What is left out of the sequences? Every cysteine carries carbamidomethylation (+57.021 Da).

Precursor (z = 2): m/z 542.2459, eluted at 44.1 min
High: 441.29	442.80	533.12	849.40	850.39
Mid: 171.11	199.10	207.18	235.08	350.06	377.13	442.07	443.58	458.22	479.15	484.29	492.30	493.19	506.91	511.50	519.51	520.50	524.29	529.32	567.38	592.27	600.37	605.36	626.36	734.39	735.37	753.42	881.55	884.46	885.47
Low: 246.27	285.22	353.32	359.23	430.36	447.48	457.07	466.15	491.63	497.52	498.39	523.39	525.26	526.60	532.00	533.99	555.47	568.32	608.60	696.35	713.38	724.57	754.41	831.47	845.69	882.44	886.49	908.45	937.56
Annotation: 377.13: y3 +TEK, 492.30: y4 +D, 605.36: y5 +L, 734.39: y6 +E, 849.40: y7 +D, 235.08: b2 +AY, 350.06: b3 +D, 479.15: b4 +E, 592.27: b5 +L, 359.23: y3-H2O, 831.47: y7-H2O, 207.18: a2, 533.12: p-H2O²⁺, 735.37: y6+i, 850.39: y7+i
Shortlist:
1) AYDELDTEK [firm]
Modifications: none; Theoretical neutral mass: 1082.4768 Da; Share of listed intensity explained: 42%; Backbone bonds with an ion: 5 of 8; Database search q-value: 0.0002; Measured neutral mass: 1082.477 Da

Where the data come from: The sample was prepared from Myxococcus xanthus DK 1622. The enzyme used for digestion was trypsin. Fragment spectra were generated by CID and measured on LTQ Orbitrap Velos. Fragments were measured at unit resolution, so match them within 0.5 m/z.